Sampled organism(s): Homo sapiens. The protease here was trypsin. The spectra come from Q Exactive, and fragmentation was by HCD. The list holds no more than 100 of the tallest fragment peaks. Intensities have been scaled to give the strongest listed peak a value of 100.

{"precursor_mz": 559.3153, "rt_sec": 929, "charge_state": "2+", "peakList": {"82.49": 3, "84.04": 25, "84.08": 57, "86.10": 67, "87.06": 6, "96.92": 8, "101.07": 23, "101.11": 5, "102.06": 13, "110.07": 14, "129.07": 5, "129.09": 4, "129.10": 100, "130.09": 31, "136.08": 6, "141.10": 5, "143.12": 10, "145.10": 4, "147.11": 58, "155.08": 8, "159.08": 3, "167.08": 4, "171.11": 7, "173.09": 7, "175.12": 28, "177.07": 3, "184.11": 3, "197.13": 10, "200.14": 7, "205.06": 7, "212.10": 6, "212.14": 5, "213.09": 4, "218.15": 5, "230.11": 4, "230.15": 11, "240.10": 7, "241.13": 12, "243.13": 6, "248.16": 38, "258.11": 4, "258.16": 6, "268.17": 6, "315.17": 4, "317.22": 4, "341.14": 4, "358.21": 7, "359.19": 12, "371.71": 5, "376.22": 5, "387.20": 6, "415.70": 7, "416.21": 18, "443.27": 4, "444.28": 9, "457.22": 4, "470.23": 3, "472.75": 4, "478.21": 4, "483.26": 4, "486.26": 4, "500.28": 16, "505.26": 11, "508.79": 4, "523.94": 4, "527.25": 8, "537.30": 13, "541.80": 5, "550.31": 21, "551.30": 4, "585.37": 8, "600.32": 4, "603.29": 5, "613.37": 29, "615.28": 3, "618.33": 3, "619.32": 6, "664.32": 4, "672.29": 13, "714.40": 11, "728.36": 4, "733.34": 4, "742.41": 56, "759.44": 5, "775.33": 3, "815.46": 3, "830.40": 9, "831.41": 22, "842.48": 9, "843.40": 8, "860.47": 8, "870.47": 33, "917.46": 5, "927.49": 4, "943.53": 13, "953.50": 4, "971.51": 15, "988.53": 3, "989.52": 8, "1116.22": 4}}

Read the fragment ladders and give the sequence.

Precursor neutral mass is 1116.616 Da (m/z 559.3153, charge state 2+).

y series read C-terminus first; origin at water plus a proton (19.018):
y1 147.11: +128.09 = K
y2 248.16: +101.05 = T
y3 376.22: +128.06 = Q
y4 505.26: +129.04 = E
y ion 860.47: +355.21 = a gap of unknown composition
Step from the final y ion to the whole peptide (MH+): 257.15 = a mass that would fit E + K, or R + T

The b series goes from the N-terminus, and its starting value is a proton (1.007):
b2 258.16: +257.15 = a mass that would fit E + K, or R + T
b3 387.20: +129.04 = E
b4 500.28: +113.08 = L/I
b5 613.37: +113.09 = L/I
b6 742.41: +129.04 = E
b7 870.47: +128.06 = Q
b8 971.51: +101.04 = T
Delta (MH+ - H2O - last b): 128.10 = K

Reading, N- to C-terminus: [257.15 Da]ELLEQTK (unresolved stretches are given as masses). Any L could be I.

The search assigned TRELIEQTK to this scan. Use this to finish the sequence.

- TR: calculated 257.149, observed 257.15
Calculated mass 1116.614 Da; observed 1116.616 Da.

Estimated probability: 0.99
Marked peaks: 147.11 = y1, 248.16 = y2, 376.22 = y3, 505.26 = y4, 860.47 = y7, 508.79 = y8^2, 258.16 = b2, 387.20 = b3, 500.28 = b4, 613.37 = b5, 742.41 = b6, 371.71 = b6^2, 870.47 = b7, 971.51 = b8, 486.26 = b8^2, 129.10 = y1-H2O, 130.09 = y1-NH3, 230.15 = y2-H2O, 358.21 = y3-H2O, 359.19 = y3-NH3, 714.40 = y6-NH3, 241.13 = b2-NH3, 483.26 = b4-NH3, 953.50 = b8-H2O, 585.37 = a5, 842.48 = a7, 550.31 = precursor-H2O^2, 212.10 = QT-H2O internal, 230.11 = QT internal, 240.10 = EQ-H2O internal, 243.13 = EL internal, 258.11 = EQ internal, 84.04 = Imm-E-H2O, 84.08 = Imm-K-NH3, 86.10 = Imm-L/I, 101.07 = Imm-Q, 101.11 = Imm-K, 102.06 = Imm-E